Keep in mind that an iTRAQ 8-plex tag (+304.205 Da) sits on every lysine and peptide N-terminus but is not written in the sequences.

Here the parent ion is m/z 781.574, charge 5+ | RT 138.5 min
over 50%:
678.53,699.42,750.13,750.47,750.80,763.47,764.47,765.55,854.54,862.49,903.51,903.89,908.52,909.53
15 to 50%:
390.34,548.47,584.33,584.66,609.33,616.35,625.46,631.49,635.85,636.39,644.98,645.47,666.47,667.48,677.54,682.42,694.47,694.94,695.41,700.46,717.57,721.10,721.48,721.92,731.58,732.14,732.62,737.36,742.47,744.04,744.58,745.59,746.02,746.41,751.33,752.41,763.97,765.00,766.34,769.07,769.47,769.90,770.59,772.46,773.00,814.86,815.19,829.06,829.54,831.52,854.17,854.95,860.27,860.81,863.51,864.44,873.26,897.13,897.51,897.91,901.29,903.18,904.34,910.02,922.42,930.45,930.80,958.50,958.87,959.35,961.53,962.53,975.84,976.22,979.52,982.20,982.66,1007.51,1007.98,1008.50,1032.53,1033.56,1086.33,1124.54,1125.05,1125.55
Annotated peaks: 862.49 y(8)+, 908.52 b(5)+, 699.42 y(7)+, 909.53 b(5)+ isotope, 863.51 y(8)+ isotope, 772.46 b(12)++, 694.47 b(10)++, 961.53 y(9)+, 744.04 b(11)++, 1007.51 y(18)++, 644.98 b(9)++, 979.52 b(6)+, 829.06 b(13)++, 1032.53 y(10)+, 584.33 y(6)+, 962.53 y(9)+ isotope, 700.46 y(7)+ isotope, 390.34 y(4)+, 922.42 y(16)++, 1033.56 y(10)+ isotope
ID: VEMEDAHTAVVGIPHGLEDWSFFAVYDGHAGSR, probability 99%
Formula: C168[13C]7H255N46[15N]O53S
Intensity explained: 24%
Bonds covered: 15 of 32
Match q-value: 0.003
Species: Rattus norvegicus
Neutral mass: 3902.834 Da

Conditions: Species: Rattus norvegicus. Conditions of this sample: strain: Sprague Dawley; material: primary neonatal cardiomyocytes; treatment: anti-Flag immunoprecipitation; medium: DMEM/F12 with 10% fetal bovine serum; mixed conditions: 3 Flag-MEF2A transfected and 3 non-transfected control IPs. Proteolysis: trypsin. Precursors were fragmented using CID; instrument: Orbitrap Fusion. Low-resolution MS/MS; allow 0.5 m/z on fragment masses.